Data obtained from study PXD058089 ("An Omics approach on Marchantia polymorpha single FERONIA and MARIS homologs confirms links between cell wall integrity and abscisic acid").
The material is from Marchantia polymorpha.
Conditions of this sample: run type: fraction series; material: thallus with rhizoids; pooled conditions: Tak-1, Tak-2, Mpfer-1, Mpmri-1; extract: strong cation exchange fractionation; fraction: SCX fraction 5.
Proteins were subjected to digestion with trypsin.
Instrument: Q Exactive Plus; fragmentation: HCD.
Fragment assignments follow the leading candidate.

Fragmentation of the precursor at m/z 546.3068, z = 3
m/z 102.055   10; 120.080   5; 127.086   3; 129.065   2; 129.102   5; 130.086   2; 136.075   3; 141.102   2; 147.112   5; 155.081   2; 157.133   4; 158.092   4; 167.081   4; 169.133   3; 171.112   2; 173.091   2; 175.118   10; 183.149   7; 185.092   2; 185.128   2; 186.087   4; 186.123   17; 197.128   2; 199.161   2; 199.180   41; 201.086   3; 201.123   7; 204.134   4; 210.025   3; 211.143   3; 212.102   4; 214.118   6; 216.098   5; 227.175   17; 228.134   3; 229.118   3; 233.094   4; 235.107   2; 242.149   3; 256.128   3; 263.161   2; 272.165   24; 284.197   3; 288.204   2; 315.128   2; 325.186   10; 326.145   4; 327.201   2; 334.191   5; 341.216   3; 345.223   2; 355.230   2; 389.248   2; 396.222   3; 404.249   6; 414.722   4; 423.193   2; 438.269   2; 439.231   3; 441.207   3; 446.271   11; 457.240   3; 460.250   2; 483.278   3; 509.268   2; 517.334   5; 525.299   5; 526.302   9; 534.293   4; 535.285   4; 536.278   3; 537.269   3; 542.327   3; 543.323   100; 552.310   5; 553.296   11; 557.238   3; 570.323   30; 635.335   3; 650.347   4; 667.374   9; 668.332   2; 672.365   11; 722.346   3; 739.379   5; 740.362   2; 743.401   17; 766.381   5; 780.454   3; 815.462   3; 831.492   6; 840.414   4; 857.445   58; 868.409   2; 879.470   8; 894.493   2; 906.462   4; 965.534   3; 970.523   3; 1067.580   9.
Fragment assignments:
- 102.055: imm(E)
- 127.086: int. PG-CO
- 129.065: int. GA
- 155.081: int. PG
- 158.092: y1-NH3
- 171.112: int. IG
- 173.091: int. AT
- 175.118: y1
- 183.149: int. PL-CO
- 186.087: int. NA
- 186.123: y3-H2O²⁺
- 199.180: a2
- 201.086: int. AE
- 211.143: int. PL
- 212.102: int. NP
- 216.098: int. TN
- 227.175: b2
- 228.134: int. LN
- 242.149: int. IGA
- 256.128: int. PGT
- 263.161: y5-H2O²⁺
- 272.165: y5²⁺
- 284.197: b3
- 288.204: y2
- 315.128: int. NAE
- 325.186: int. NPL
- 355.230: b4
- 389.248: y3
- 396.222: int. PLNA
- 438.269: b5-H2O
- 439.231: int. NPLN
- 446.271: y4
- 526.302: y5-NH3
- 534.293: y10²⁺
- 542.327: a6
- 543.323: y5
- 552.310: b6-H2O
- 553.296: b6-NH3
- 570.323: b6
- 650.347: b7-NH3
- 667.374: b7
- 672.365: y6
- 743.401: y7
- 780.454: b8
- 840.414: y8-NH3
- 857.445: y8
- 894.493: b9
- 965.534: b10
- 970.523: y9
- 1067.580: y10
Putative peptide: LIGATNPLNAEPGTIR
Chance of being right: 0.99
Also possible: nothing close
Chemical formula: C71H121N21O23; Calculated monoisotopic mass: 1635.8944 Da; Matched intensity: 74%; Backbone bonds with an ion: 13 of 15; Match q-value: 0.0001; Measured neutral mass: 1635.899 Da